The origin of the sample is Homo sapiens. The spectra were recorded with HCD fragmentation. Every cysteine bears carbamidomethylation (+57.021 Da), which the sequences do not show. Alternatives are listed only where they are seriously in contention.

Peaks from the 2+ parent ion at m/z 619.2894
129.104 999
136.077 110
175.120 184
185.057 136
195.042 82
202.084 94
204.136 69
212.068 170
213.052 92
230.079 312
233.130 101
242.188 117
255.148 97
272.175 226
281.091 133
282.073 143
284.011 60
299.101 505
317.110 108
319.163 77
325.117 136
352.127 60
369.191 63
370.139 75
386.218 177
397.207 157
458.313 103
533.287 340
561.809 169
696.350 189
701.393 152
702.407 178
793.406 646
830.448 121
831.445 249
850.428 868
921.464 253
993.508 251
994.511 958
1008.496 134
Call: N[Deamidated]NSAGPYFNPR
Probability: 0.70
Close rivals: NN[Deamidated]SAGPYFNPR (0.25)
The site of the modification is ambiguous.
Species: Homo sapiens | Observed mass: 1236.564 Da
Peak annotations for the first candidate: 175.120 y1 | 272.175 y2 | 386.218 y3 | 533.287 y4 | 696.350 y5 | 793.406 y6 | 397.207 y6(2+) | 850.428 y7 | 921.464 y8 | 1008.496 y9 | 230.079 b2 | 317.110 b3 | 255.148 y2-17 | 369.191 y3-17 | 212.068 b2-18 | 213.052 b2-17 | 299.101 b3-18 | 370.139 b4-18 | 202.084 a2 | 136.077 Y immonium